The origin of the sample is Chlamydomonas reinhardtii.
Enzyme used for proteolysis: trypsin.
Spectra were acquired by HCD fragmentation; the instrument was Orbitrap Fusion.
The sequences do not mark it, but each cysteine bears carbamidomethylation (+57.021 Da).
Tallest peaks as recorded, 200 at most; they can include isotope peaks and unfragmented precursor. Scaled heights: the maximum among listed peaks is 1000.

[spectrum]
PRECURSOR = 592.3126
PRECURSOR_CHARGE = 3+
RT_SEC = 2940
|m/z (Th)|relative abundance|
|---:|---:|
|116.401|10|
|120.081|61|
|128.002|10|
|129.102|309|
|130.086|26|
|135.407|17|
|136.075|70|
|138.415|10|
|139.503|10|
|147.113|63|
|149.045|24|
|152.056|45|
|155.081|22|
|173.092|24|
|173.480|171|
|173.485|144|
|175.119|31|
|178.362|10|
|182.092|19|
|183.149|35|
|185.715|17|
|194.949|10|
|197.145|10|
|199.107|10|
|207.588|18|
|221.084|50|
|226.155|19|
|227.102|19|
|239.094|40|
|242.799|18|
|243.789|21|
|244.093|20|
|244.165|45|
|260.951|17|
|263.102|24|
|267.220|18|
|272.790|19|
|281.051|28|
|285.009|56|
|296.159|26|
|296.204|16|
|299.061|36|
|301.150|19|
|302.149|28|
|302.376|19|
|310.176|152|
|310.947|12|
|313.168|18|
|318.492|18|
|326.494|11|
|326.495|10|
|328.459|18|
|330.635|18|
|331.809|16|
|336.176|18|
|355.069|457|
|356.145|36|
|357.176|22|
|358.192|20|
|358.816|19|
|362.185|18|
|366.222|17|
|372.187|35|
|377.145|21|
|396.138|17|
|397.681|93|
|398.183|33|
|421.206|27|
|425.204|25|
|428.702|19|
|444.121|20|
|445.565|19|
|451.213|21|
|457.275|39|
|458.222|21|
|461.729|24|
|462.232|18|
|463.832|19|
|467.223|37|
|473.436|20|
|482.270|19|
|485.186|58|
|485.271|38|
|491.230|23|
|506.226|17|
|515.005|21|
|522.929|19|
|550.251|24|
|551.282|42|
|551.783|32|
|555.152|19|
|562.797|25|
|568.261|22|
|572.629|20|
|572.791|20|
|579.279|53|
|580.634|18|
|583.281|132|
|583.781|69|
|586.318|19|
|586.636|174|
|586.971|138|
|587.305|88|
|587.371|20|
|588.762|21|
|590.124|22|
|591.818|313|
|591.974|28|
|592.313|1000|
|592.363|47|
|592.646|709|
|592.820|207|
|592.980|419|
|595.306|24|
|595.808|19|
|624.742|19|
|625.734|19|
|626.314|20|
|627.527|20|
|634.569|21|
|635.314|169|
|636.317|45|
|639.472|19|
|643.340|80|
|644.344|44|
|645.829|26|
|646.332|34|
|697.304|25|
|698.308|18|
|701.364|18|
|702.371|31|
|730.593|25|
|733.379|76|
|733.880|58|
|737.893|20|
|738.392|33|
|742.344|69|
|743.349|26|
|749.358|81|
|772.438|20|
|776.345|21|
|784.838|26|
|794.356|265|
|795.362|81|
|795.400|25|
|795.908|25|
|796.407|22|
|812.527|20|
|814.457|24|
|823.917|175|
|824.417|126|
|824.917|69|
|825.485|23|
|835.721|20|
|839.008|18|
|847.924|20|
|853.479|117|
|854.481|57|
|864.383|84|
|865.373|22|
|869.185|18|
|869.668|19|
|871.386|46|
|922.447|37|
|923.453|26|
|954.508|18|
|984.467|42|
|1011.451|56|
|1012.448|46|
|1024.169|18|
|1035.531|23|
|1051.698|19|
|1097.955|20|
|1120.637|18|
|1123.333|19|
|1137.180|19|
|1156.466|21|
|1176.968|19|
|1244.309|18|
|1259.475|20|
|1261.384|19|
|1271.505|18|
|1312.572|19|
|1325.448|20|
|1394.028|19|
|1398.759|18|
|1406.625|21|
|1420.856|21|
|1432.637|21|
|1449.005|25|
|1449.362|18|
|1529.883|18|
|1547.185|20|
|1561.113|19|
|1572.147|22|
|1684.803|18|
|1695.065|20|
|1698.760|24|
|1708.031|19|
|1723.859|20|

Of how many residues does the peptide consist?
16 residues long.

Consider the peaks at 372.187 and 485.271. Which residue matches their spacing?
The residue matching the gap of 113.084 is leucine or isoleucine (L/I), residue mass 113.084.

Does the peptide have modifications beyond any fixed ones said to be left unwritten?
Modifications to report: none.

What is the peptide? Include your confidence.
1. KGDAITGPIKPEEEYK | high, 99%

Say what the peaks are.
y1-H2O 129.102
y1-NH3 130.086
immonium Y 136.075
y1 147.113
int. GDA 244.093
b3 301.150
y2 310.176
b7-H2O++ 313.168
int. PEE 356.145
int. GDAI 357.176
b8-NH3++ 362.185
b4 372.187
y6++ 397.681
y6++ M+1 398.183
y3-H2O 421.206
a5 457.275
y7++ 461.729
y7++ M+1 462.232
int. PEEE 485.186
b5 485.271
y4-H2O 550.251
y4 568.261
b6 586.318
p-NH3+++ 586.636
p-NH3+++ M+1 586.971
p-NH3+++ M+2 587.305
p+++ 592.313
p+++ M+1 592.646
p+++ M+2 592.980
y10++ 595.306
y10++ M+1 595.808
b7-NH3 626.314
b7 643.340
b7 M+1 644.344
y11++ 645.829
y11++ M+1 646.332
y5 697.304
y5 M+1 698.308
y12++ 702.371
b14++ 733.379
b14++ M+1 733.880
y13++ 737.893
y13++ M+1 738.392
y6-H2O 776.345
y6 794.356
y6 M+1 795.362
y14++ 795.400
y14++ M+1 795.908
y14++ M+2 796.407
y15++ 823.917
y15++ M+1 824.417
y15++ M+2 824.917
a9 825.485
b9 853.479
b9 M+1 854.481
y7 922.447
y7 M+1 923.453
y8 1035.531
Probable co-eluting peptide: ATFDNPAYER (2+), giving b2 173.092, y1 175.119, y3 467.223, y5 635.314, y6 749.358, y7 864.383, y8 1011.451